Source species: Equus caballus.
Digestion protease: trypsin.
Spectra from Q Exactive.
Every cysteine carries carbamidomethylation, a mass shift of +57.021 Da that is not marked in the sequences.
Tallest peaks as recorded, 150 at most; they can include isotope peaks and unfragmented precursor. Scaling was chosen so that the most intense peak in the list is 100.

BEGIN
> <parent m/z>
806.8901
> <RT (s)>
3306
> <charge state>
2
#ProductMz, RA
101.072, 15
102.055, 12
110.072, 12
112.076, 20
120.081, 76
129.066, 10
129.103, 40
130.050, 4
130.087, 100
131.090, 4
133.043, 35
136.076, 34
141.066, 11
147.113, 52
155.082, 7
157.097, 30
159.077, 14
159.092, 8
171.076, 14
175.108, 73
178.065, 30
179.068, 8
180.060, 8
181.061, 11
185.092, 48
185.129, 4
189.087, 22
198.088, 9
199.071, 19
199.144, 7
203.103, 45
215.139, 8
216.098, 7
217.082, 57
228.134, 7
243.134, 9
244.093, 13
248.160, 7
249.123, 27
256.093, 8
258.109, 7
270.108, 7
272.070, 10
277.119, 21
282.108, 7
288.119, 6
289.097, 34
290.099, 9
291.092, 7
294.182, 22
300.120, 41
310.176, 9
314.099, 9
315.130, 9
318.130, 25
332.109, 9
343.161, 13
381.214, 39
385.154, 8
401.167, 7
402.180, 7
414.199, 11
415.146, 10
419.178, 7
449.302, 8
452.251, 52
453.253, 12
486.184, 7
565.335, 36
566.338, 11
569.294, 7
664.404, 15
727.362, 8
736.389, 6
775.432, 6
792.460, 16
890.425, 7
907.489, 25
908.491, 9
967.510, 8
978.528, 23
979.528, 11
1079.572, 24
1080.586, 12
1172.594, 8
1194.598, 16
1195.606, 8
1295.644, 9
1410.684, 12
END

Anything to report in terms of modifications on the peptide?
No modification to report.

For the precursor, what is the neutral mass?
With 1.00728 as the proton mass, (m/z − 1.00728) × 2 = 1611.766 Da.

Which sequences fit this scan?
TTDTDTADQVIASFK, probability 0.99

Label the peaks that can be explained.
y1-NH3 (130.09) | immonium F (120.08) | a2 (175.11) | internal TD (217.08) | y4 (452.25) | y1 (147.11) | b2-H2O (185.09) | b2 (203.10) | b3-H2O (300.12) | y1-H2O (129.10) | y3 (381.21) | y5 (565.34) | b3 (318.13) | y8 (907.49) | y10 (1079.57) | y9 (978.53) | y2 (294.18) | internal TD-CO (189.09) | internal TD-H2O (199.07) | y7 (792.46) | y11 (1194.60) | y6 (664.40) | immonium Q (101.07) | internal AS (159.08) | internal DQV (343.16) | internal DQ (244.09) | y13 (1410.68) | y4 13C (453.25) | y9 13C (979.53) | y5 13C (566.34) | internal ADQV (414.20) | internal AS-H2O (141.07) | y8 13C (908.49) | internal DTD-H2O (314.10) | y12 (1295.64) | internal ADQ (315.13) | internal DTD (332.11) | y11 13C (1195.61) | b4-H2O (401.17) | b4 (419.18) | internal DQ-CO (216.10) | internal QV (228.13) | internal DTA-H2O (270.11) | internal DTA (288.12) | y7-NH3 (775.43) | y1-NH3 13C (131.09) | internal IA (185.13)

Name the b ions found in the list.
b2, b3 and b4.

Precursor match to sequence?
Compared with the calculated m/z (806.8887), the error amounts to +1.8 ppm.